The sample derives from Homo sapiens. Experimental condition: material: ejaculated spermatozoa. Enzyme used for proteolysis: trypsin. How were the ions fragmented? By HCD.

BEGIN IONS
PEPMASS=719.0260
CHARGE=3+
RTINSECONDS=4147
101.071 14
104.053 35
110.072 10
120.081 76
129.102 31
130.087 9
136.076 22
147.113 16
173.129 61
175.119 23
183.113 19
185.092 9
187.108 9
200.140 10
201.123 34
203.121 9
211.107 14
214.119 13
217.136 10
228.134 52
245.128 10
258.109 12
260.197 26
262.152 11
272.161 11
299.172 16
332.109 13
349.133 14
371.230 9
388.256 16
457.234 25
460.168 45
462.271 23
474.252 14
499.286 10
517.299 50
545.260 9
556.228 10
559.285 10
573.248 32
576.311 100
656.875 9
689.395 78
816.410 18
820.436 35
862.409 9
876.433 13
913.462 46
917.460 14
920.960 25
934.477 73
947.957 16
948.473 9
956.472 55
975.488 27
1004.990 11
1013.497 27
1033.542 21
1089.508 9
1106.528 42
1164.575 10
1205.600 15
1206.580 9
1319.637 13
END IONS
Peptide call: LNAYEREVM(+15.99)VNMLNSLSR (secure, 98%)
Molecular formula: C90H151N27O30S2
Calculated mass: 2154.0562 Da
Mass error: +0.0 ppm
Cleavages seen: 12 of 17
Taxon: Homo sapiens
Neutral mass: 2154.056 Da
Ion assignments: 576.311 y5; 689.395 y6; 934.477 y8; 228.134 b2; 104.053 immonium M; 820.436 y7; 975.488 b8; 462.271 y4; 175.119 y1; 136.076 immonium Y; 1033.542 y9; 299.172 b3; 211.107 b2-NH3; 917.460 y8-NH3; 876.433 b7; 262.152 y2; 200.140 a2; 245.128 y2-NH3; 559.285 y5-NH3